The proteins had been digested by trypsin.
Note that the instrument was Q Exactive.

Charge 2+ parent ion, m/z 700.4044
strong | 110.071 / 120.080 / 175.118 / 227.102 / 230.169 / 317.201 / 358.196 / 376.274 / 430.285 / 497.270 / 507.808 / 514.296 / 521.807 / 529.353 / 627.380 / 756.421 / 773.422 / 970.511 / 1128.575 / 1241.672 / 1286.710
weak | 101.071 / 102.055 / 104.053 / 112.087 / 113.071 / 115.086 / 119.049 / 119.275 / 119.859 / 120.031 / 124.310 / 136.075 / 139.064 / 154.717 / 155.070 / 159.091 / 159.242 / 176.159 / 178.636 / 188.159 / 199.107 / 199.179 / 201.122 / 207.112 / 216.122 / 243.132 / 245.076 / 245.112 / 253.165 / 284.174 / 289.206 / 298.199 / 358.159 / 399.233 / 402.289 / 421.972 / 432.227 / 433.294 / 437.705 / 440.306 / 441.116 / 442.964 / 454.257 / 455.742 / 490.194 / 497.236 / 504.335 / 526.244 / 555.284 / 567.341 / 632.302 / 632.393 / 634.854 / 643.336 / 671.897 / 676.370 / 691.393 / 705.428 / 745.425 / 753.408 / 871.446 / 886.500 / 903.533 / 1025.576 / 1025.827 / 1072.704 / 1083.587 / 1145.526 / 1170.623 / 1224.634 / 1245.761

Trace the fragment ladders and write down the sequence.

Given a precursor m/z of 700.4044 and a charge of 2+, the neutral mass equals 1398.794 Da.

Beginning at water plus a proton (19.018), read the y ions from the C-terminus:
y(n) 358.196: +339.178 = a stretch of undetermined residues
y(n) 514.296: +156.100 = R
y(n) 627.380: +113.084 = L/I
y(n) 756.421: +129.041 = E
y(n) 871.446: +115.025 = D
y(n) 970.511: +99.065 = V
What remains between the final y ion and the whole peptide (MH+)? 429.29 = a gap that may be L/I + S, or T + V, after taking off the terminal +229.16 (this step gives no order)

b series from the N-terminal end, starting value H+ (1.007):
b1 317.201: +316.194 = S with the terminal +229.16
b2 430.285: +113.084 = L/I
b3 529.353: +99.068 = V
b5 773.422: +244.069 = a gap that may be D + E, or M(+15.99) + P (this step gives no order)
b6 886.500: +113.078 = L/I

Partial sequence: (tmt)-SLVDELR<gap 339.178>. L = Leu or Ile.

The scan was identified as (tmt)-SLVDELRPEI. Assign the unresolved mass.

339.178 = PEI (calculated 339.179)
Its calculated mass is 1398.792 Da, and the precursor gives 1398.794.

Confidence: 99%
Assignments: 102.055 = Imm-E; 112.087 = Imm-R-17; 230.169 = whole tag; 243.132 = y_2-18; 289.206 = a_1; 317.201 = b_1; 358.159 = DEL internal; 358.196 = y_3; 399.233 = ELR internal; 402.289 = a_2; 430.285 = b_2; 497.270 = y_4-17; 514.296 = y_4; 521.807 = b_7^2; 529.353 = b_3; 627.380 = y_5; 634.854 = b_9^2; 691.393 = precursor-18^2; 745.425 = a_5; 756.421 = y_6; 773.422 = b_5; 871.446 = y_7; 886.500 = b_6; 970.511 = y_8; 1025.576 = b_7-17